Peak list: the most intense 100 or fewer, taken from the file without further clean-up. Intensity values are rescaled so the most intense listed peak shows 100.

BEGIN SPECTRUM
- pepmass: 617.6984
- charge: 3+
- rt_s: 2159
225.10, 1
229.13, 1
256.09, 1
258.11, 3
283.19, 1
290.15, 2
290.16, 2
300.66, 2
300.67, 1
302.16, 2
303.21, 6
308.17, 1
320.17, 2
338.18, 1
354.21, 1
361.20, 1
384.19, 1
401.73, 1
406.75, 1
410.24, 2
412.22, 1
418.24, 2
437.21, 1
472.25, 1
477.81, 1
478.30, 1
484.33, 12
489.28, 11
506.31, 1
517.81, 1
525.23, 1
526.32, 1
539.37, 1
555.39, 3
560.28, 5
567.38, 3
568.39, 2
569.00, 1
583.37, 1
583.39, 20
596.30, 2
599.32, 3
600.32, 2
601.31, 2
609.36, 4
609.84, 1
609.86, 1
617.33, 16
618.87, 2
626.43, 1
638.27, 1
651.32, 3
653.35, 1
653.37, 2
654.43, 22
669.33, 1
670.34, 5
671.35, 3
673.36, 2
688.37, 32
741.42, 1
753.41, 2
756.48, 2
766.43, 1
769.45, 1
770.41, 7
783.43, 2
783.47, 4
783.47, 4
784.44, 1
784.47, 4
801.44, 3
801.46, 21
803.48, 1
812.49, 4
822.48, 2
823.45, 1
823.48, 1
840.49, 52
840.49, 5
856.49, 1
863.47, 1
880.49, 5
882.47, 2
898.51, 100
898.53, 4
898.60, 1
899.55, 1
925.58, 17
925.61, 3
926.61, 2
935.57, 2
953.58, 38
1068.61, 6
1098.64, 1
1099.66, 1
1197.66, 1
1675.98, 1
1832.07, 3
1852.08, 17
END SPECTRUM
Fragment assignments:
mz,ion
303.21,y2 +RK
418.24,y3 +D
489.28,y4 +A
688.37,y6 +AQ
801.46,y7 +L
898.51,y8 +P
1068.61,y10 +GL
1197.66,y11 +E
484.33,b4
583.39,b5 +V
654.43,b6 +A
783.47,b7 +E
840.49,b8 +G
953.58,b9 +L
472.25,y4-NH3
300.66,y5-NH3²⁺
880.49,y8-H2O
354.21,b3-NH3
822.48,b8-H2O
935.57,b9-H2O
555.39,a5
626.43,a6
812.49,a8
925.58,a9
258.11,internal AEG
410.24,internal PLAQ
596.30,internal PLAQAD
784.47,b7+i
823.48,b8-H2O+i
Sequence: RLTLVAEGLPLAQADRK
Estimated confidence: very strong, 99%
Modified residues: none | Chemical formula: C81H143N25O24 | Mass error: -0.2 ppm | Backbone bonds with an ion: 11 of 16 | Protein match: Glycine--tRNA ligase beta subunit (glyS, A0A0H3C804) | Organism: Caulobacter vibrioides | Precursor neutral mass: 1850.073 Da | Residues whose order the peaks leave open: R1-L4, A12-Q13, R16-K17

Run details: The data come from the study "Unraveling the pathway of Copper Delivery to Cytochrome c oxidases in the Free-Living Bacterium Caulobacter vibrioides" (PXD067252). In terms of species, the sample is from Caulobacter vibrioides NA1000. Sample details: strain: NA1000; material: whole cells. The proteins underwent trypsin digestion. Spectra were acquired on timsTOF Pro.